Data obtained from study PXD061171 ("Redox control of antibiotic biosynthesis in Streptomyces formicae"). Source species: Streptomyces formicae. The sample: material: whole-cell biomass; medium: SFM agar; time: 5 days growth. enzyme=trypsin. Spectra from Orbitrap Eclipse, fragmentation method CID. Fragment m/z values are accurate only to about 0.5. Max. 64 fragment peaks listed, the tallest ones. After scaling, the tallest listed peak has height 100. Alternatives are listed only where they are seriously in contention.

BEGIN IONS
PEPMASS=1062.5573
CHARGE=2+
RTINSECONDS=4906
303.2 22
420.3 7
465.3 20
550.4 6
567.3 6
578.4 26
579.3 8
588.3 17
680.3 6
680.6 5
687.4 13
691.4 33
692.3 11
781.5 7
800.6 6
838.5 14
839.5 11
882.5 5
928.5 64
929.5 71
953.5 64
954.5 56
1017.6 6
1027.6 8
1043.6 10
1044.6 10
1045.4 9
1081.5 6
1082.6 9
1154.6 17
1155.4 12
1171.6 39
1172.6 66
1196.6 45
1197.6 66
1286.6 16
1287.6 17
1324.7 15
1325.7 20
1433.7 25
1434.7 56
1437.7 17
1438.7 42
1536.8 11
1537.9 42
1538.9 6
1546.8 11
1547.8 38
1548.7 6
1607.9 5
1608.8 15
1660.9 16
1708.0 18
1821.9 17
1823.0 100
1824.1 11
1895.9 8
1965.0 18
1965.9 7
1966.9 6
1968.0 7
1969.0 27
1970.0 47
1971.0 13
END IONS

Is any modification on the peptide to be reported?
The answer is yes: a TMTpro tag on the N-terminus and carbamidomethylation on C1.

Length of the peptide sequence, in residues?
Peptide length = 16 residues.

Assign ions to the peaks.
303.2  y2
465.3  b1
550.4  a2
578.4  b2
579.3  b2 13C
588.3  y5
687.4  y6
691.4  b3
692.3  b3 13C
800.6  y7
838.5  b4
928.5  y9
953.5  b5
1043.6  y10
1081.5  b6
1154.6  y11-NH3
1155.4  y11-NH3 13C
1171.6  y11
1196.6  b7
1286.6  y12
1324.7  b9
1433.7  y13
1437.7  b10
1536.8  b11
1546.8  y14
1607.9  b12
1821.9  b14

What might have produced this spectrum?
[TMTpro]-C[Carbamidomethyl]IIFDQDGAIVAVDQR
Assignment confidence: near certain

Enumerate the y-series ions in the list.
y2, y5, y6, y7, y9, y10, y11, y12, y13 and y14.

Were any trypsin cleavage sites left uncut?
None.

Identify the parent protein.
Glycerol kinase (glpK, A0A291Q3S2), residues 21 to 36.

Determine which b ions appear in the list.
b1, b2, b3, b4, b5, b6, b7, b9, b10, b11, b12 and b14.